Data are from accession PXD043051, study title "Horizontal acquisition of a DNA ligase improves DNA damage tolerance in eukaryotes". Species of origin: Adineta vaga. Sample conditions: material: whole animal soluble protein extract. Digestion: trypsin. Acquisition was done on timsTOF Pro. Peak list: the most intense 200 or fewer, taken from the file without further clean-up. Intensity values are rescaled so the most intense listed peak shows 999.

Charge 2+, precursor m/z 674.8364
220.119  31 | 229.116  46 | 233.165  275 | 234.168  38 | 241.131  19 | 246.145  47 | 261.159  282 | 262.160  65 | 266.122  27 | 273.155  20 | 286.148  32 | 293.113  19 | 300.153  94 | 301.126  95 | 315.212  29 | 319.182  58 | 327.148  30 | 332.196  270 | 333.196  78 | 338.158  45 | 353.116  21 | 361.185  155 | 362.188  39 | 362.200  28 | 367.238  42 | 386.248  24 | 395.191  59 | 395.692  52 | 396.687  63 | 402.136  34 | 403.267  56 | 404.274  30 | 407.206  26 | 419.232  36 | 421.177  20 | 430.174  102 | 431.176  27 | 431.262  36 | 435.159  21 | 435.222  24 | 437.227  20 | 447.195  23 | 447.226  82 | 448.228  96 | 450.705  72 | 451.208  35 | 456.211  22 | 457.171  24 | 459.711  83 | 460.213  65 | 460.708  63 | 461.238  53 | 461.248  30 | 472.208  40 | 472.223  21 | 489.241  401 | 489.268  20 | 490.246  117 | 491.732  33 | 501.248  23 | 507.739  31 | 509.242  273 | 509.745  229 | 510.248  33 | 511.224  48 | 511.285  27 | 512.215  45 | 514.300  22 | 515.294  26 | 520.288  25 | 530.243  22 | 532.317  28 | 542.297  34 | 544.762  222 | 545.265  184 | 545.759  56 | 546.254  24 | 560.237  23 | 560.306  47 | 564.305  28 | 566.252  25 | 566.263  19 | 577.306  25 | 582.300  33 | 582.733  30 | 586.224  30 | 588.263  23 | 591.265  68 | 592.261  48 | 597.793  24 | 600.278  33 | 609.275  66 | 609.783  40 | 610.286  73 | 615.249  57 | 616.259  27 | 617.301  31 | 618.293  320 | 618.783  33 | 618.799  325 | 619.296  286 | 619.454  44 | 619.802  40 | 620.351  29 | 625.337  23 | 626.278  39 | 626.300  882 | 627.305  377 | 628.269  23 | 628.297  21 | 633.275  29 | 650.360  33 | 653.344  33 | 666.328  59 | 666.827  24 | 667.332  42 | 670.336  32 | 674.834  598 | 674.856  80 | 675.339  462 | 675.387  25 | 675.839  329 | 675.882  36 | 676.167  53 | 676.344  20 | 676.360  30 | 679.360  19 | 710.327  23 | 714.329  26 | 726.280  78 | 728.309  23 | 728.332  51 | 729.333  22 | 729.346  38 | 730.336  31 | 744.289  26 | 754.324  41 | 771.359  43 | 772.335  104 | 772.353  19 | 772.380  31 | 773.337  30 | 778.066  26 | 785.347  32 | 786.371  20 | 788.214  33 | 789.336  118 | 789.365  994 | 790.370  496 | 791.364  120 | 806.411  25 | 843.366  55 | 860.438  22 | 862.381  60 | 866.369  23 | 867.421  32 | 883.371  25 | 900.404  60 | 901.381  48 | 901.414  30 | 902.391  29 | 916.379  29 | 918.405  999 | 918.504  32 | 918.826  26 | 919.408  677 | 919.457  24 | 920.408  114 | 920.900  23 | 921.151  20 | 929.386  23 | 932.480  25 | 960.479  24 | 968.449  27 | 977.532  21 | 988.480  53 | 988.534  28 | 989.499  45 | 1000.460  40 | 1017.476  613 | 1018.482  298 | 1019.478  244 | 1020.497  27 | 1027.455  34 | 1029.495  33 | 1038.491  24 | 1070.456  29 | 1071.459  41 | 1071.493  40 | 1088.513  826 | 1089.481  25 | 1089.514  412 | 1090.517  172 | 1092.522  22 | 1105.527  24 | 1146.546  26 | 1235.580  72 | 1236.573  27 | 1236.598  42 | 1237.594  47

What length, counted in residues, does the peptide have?
Number of residues: 11.

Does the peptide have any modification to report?
No, none.

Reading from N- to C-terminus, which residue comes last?
The residue is arginine (R).

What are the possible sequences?
LFAVEYHQGER (confidence 99%)

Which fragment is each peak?
229.116 = VE internal | 233.165 = a2 | 234.168 = a2 13C | 261.159 = b2 | 262.160 = b2 13C | 286.148 = y2-H2O | 293.113 = EY internal | 300.153 = AVE internal | 332.196 = b3 | 361.185 = y3 | 362.188 = y3 13C | 395.191 = y6 2+ | 395.692 = y6 2+ 13C | 403.267 = a4 | 404.274 = a4 13C | 430.174 = EYH internal | 431.176 = EYH internal 13C | 431.262 = b4 | 447.226 = FAVE internal | 450.705 = y7-H2O 2+ | 451.208 = y7-H2O 2+ 13C | 459.711 = y7 2+ | 460.213 = y7 2+ 13C | 472.208 = y4-NH3 | 489.241 = y4 | 490.246 = y4 13C | 509.242 = y8 2+ | 509.745 = y8 2+ 13C | 510.248 = y8 2+ 13C2 | 532.317 = a5 | 542.297 = b5-H2O | 544.762 = y9 2+ | 545.265 = y9 2+ 13C | 560.306 = b5 | 609.275 = y5-NH3 | 618.293 = y10 2+ | 618.799 = y10 2+ 13C | 619.296 = y10 2+ 13C2 | 619.802 = y10 2+ 13C3 | 626.300 = y5 | 627.305 = y5 13C | 666.328 = precursor-NH3 2+ | 666.827 = precursor-NH3 2+ 13C | 674.834 = precursor 2+ | 675.339 = precursor 2+ 13C | 675.839 = precursor 2+ 13C2 | 676.344 = precursor 2+ 13C3 | 771.359 = y6-H2O | 772.335 = y6-NH3 | 773.337 = y6-NH3 13C | 789.365 = y6 | 790.370 = y6 13C | 860.438 = b7 | 900.404 = y7-H2O | 901.381 = y7-NH3 | 901.414 = y7-H2O 13C | 902.391 = y7-NH3 13C | 918.405 = y7 | 919.408 = y7 13C | 920.408 = y7 13C2 | 988.480 = b8 | 1000.460 = y8-NH3 | 1017.476 = y8 | 1018.482 = y8 13C | 1019.478 = y8 13C2 | 1071.493 = y9-NH3 | 1088.513 = y9 | 1089.514 = y9 13C | 1090.517 = y9 13C2 | 1235.580 = y10 | 1236.573 = y10 13C

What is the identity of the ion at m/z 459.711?
Ion y7 2+ is the peak at m/z 459.711: the last 7 residues (EYHQGER), charge 2+.